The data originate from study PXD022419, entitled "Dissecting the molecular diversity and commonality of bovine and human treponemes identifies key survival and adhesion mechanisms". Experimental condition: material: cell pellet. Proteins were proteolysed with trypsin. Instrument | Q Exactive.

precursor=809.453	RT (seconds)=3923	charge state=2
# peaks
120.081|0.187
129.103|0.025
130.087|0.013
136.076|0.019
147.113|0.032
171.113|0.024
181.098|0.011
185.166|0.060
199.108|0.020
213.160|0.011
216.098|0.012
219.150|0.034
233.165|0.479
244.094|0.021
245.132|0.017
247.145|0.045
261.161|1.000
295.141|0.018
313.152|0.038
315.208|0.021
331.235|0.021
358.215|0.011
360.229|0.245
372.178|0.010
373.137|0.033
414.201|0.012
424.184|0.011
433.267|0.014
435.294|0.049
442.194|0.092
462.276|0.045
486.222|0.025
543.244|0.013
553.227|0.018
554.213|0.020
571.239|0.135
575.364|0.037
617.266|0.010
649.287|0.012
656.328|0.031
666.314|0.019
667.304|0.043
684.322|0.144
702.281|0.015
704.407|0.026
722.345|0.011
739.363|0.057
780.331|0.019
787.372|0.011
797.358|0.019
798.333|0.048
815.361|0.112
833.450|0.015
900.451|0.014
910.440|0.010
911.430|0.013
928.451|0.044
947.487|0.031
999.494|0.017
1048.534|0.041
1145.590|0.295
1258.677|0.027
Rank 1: IFVIPTNEELMIAK (confident, 99%)
PTMs: none | Formula: C75H124N16O21S | Calculated monoisotopic mass: 1616.8848 Da | Intensity explained: 83% | From protein: Acetate kinase (ackA, A0A0B7H073) | Protein positions: 376-389 | Measured neutral mass: 1616.891 Da | Order taken from the database: I1-F2, I12-A13
Peak labels:
m/z 261.161: b2
m/z 233.165: a2
m/z 1145.590: y10
m/z 360.229: b3
m/z 120.081: F immonium
m/z 684.322: int PTNEEL
m/z 571.239: int PTNEE
m/z 442.194: int PTNE
m/z 185.166: int VI-CO
m/z 462.276: y4
m/z 247.145: int FV
m/z 1048.534: y9
m/z 313.152: int PTN
m/z 575.364: y5
m/z 219.150: int FV-CO
m/z 373.137: int NEE
m/z 147.113: y1
m/z 947.487: y8
m/z 1258.677: y11
m/z 704.407: y6
m/z 129.103: y1-H2O
m/z 486.222: int NEEL
m/z 171.113: int PT-CO
m/z 244.094: int NE
m/z 331.235: y3
m/z 199.108: int PT
m/z 295.141: int PTN-H2O
m/z 245.132: int LM
m/z 833.450: y7
m/z 130.087: y1-NH3
m/z 216.098: int TN
m/z 213.160: int VI
m/z 358.215: int LMI
m/z 181.098: int PT-H2O
m/z 372.178: int EEL